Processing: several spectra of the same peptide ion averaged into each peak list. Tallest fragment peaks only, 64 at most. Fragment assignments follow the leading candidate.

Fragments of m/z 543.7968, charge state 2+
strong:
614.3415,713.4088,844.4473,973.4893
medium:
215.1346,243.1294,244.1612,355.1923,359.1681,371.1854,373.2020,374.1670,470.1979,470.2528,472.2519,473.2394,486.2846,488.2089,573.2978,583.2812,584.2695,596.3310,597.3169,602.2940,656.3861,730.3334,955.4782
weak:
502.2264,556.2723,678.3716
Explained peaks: 244.1612 (y2 +PK), 373.2020 (y3 +E), 486.2846 (y4 +L), 614.3415 (y5 +Q), 713.4088 (y6 +V), 844.4473 (y7 +M), 973.4893 (y8 +E), 243.1294 (b2 +IE), 374.1670 (b3 +M), 473.2394 (b4 +V), 355.1923 (y3-H2O), 596.3310 (y5-H2O), 597.3169 (y5-NH3), 955.4782 (y8-H2O), 583.2812 (b5-H2O), 584.2695 (b5-NH3), 215.1346 (a2), 359.1681 (MVQ internal), 371.1854 (QLE internal), 470.2528 (VQLE internal), 472.2519 (MVQL internal), 488.2089 (EMVQ internal)
Top candidate: IEMVQLEPK [99%]
Chemical formula: C48H83N11O15S
Calculated monoisotopic mass: 1085.5791 Da
Explained intensity: 89%
Bonds covered: 7 of 8

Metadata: The analysed material came from Zea mays. Fragmentation = CID.